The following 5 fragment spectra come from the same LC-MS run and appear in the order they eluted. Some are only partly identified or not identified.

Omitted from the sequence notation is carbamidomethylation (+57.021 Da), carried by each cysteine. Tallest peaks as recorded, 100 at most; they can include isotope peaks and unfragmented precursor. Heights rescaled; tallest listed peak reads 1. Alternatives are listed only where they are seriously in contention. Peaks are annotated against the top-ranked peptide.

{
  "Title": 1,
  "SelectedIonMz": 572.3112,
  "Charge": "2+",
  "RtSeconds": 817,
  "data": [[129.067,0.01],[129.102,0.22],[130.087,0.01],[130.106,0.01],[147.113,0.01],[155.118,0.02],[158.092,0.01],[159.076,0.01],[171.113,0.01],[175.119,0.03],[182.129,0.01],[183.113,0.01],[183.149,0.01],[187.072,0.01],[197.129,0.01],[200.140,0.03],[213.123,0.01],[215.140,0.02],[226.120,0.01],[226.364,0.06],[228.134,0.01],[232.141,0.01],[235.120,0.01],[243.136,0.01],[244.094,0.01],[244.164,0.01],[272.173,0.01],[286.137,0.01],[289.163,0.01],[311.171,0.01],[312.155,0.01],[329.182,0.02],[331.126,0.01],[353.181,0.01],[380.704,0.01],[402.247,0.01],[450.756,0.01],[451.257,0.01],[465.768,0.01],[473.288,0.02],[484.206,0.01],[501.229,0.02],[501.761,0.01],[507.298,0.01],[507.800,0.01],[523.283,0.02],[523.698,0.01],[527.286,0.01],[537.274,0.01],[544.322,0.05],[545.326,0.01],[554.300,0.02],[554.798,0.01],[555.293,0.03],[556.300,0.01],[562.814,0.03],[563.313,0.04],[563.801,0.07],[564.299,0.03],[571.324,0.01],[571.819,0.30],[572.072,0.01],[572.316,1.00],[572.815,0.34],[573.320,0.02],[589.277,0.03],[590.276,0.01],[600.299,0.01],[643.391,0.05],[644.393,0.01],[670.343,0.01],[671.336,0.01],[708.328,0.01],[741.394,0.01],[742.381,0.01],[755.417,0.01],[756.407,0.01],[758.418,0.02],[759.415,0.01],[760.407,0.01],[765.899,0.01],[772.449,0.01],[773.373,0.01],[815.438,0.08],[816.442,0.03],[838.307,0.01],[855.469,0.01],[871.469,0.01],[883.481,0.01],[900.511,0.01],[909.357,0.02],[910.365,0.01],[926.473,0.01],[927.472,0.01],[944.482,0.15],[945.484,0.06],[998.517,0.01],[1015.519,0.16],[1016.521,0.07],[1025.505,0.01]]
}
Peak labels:
ion	m/z
y1-H2O	129.102
y1-NH3	130.087
y1-H2O 13C	130.106
y1	147.113
b2-H2O	182.129
b2-NH3	183.113
b2	200.140
b3-H2O	311.171
b3-NH3	312.155
b3	329.182
prec-NH3²⁺	563.801
prec-NH3²⁺ 13C	564.299
y7-NH3	741.394
y7	758.418
y7 13C	759.415
y8	815.438
y8 13C	816.442
y9-H2O	926.473
y9-H2O 13C	927.472
y9	944.482
y9 13C	945.484
y10	1015.519
y10 13C	1016.521
Sequences that fit:
#1 KAEGSPNQGKK - leaning, 75%

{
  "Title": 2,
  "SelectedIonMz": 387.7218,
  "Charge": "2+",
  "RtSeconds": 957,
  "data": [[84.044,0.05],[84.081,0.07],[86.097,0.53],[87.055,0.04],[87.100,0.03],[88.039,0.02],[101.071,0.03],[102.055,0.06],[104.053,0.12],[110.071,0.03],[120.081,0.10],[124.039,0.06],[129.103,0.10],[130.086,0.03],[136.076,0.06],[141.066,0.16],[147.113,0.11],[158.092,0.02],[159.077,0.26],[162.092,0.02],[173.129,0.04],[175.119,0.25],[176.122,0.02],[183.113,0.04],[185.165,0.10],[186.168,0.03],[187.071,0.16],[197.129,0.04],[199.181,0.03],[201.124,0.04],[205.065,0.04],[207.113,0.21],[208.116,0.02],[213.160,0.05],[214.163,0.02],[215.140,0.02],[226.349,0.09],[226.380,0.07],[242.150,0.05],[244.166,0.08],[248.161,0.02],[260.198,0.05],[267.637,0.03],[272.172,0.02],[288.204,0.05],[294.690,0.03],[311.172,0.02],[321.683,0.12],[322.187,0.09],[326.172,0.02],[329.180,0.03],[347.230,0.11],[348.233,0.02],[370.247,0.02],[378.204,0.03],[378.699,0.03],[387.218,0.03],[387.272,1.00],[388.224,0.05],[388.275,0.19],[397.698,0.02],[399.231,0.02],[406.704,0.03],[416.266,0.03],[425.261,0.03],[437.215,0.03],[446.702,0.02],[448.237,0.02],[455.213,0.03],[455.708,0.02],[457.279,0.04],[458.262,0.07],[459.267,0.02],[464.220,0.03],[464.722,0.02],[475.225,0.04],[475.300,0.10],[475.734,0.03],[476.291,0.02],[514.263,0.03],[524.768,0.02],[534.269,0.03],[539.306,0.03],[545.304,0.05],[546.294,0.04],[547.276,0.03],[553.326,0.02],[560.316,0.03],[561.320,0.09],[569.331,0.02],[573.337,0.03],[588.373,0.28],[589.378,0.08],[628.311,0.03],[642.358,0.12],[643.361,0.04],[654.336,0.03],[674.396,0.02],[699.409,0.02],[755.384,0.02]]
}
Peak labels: none
Sequences that fit: none found

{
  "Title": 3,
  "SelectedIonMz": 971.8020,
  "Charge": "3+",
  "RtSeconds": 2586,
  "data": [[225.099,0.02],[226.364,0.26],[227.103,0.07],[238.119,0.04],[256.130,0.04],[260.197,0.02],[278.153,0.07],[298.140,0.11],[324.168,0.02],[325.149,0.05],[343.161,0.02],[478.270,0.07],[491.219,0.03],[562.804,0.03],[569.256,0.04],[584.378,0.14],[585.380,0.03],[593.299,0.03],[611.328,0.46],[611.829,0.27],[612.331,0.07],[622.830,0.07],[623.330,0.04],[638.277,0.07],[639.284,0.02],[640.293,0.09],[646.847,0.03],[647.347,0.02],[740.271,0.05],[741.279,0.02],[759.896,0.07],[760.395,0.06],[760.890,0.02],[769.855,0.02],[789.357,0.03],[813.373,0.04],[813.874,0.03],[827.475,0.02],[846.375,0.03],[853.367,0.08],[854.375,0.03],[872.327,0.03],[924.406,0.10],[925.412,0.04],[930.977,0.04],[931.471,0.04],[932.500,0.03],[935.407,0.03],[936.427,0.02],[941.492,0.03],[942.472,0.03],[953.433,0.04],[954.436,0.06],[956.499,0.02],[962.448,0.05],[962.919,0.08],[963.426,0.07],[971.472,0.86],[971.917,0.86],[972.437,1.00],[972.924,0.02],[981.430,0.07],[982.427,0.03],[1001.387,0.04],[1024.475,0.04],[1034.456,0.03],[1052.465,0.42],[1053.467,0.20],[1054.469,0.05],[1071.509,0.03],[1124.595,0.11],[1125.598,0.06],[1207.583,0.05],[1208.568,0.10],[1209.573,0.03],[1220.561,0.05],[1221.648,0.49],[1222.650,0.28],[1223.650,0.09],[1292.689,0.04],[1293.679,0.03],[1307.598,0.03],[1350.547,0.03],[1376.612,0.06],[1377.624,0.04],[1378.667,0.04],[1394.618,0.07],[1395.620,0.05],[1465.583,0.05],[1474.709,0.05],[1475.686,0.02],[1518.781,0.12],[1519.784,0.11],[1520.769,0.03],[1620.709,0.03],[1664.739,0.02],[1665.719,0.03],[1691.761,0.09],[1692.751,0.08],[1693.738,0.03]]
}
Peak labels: none
Sequences that fit: not identified
Part of the spectrum fits: SHVEDGDIAGAPASSPEAPPAEQDPVQLK, 3+, precursor 971.47. Ions: b2 225.099, y2 260.197, b3 324.168, y5 584.378, b8 853.367, b9 924.406, y8 956.499, b10 981.430, b11 1052.465, y10 1124.595, b13 1220.561, y11 1221.648, y12 1292.689, b15 1394.618, y14 1518.781, b17 1620.709, b18 1691.761

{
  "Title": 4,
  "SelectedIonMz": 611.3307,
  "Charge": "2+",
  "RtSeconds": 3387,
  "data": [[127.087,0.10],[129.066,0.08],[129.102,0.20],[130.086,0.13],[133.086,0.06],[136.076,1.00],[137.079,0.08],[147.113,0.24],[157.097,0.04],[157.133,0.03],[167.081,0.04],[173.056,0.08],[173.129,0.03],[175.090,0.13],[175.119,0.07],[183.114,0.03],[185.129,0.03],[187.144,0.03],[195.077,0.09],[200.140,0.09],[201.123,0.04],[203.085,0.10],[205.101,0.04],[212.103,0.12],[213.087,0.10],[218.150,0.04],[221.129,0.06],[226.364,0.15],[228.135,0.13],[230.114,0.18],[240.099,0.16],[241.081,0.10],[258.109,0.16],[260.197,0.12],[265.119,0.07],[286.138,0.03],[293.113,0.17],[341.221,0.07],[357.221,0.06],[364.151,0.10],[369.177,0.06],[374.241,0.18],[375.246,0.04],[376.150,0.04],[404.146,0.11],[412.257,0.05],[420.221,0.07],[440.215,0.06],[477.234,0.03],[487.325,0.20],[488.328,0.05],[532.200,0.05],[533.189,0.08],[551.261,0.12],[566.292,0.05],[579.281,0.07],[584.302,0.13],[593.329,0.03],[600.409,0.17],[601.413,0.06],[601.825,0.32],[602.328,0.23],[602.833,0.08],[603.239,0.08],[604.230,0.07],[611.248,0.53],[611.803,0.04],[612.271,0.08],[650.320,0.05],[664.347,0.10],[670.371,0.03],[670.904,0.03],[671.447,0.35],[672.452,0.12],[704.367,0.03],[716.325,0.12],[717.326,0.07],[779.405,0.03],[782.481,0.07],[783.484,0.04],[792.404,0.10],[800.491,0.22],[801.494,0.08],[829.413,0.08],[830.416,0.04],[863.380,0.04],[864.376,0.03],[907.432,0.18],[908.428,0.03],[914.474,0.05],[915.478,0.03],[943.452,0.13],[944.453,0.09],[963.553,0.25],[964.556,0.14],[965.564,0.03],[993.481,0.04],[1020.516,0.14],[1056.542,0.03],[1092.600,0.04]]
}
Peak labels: none
Sequences that fit: no reliable match
Part of the spectrum fits: AMLDQLMGTSR, 2+, precursor 611.80. Ions: y1 175.119, b2 203.085, y4 420.221, y5 551.261, y6 664.347, y7 792.404, y8 907.432, y9 1020.516

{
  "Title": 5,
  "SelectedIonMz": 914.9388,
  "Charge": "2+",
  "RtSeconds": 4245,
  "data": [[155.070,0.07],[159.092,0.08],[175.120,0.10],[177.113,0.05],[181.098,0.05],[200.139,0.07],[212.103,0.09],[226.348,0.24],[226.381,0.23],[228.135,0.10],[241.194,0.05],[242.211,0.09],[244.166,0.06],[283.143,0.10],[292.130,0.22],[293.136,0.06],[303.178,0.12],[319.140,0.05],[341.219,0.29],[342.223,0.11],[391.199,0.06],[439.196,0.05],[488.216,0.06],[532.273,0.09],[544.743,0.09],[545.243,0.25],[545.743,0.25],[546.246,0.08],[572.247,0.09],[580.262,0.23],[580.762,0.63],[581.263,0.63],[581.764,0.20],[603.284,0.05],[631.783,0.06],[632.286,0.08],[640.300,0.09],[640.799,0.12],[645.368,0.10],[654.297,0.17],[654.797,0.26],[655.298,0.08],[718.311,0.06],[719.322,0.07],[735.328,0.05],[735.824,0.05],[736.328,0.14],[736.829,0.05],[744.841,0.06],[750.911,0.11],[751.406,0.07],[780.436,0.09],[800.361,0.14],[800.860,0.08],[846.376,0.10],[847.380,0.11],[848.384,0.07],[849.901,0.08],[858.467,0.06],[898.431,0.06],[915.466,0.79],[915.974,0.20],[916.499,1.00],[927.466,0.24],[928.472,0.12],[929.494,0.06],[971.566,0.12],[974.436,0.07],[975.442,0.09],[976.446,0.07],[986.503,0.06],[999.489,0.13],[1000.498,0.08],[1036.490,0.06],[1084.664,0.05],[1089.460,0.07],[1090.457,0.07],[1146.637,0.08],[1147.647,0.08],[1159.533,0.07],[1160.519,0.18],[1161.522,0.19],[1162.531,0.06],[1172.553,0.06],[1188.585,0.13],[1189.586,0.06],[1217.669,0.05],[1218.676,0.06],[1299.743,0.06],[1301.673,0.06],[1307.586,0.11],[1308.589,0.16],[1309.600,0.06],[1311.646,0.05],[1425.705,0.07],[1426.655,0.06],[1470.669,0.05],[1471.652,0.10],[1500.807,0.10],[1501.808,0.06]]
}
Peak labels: none
Sequences that fit: none found

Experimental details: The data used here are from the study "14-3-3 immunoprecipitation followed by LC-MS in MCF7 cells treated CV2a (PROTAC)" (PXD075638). The sample was prepared from Homo sapiens. The study tests whether a molecular glue-based PROTAC (CV2a), linking a 14-3-3/ERα stabilizer to a VHL ligand, stabilizes the 14-3-3/ERα complex in cells. MCF7 cells were treated with vehicle (DMSO) or 10 µM CV2a for 6 or 24 h, and endogenous 14-3-3 was immunoprecipitated and its interactors were profiled by label-free LC-MS/MS. The sample: strain: MCF7; material: cells; extract: pan-14-3-3 immunoprecipitation. Peptides were produced with trypsin as the protease. The mass spectrometer used was Orbitrap Exploris 480, with HCD as the fragmentation method.